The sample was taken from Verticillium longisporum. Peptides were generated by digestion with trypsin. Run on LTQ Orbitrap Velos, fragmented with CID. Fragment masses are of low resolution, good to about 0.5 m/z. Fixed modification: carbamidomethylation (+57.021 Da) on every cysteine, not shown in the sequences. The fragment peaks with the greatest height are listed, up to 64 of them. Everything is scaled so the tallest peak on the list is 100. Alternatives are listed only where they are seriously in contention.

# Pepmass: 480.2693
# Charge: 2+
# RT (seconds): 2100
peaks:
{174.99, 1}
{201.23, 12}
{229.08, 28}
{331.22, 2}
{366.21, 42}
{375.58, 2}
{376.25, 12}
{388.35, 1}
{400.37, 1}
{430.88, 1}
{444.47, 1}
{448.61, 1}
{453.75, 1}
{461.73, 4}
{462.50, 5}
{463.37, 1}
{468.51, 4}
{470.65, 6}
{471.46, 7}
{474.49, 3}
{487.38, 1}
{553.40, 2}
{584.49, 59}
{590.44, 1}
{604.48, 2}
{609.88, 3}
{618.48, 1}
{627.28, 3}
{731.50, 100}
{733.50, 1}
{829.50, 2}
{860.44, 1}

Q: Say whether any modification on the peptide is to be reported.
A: No, nothing to report.

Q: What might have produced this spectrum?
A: VEFPVNVR [firm]

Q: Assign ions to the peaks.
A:
mz,ion
388.35,y3
584.49,y5
731.50,y6
366.21,y6²⁺
229.08,b2
376.25,b3
201.23,a2
471.46,parent-H2O²⁺

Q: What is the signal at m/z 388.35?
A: At m/z 388.35 the ion is y3, which denotes the last 3 residues (NVR), charge 1+.

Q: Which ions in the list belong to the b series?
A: b2 and b3.

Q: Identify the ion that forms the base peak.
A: The m/z 731.50 peak is y6, meaning the last 6 residues (FPVNVR), charge 1+.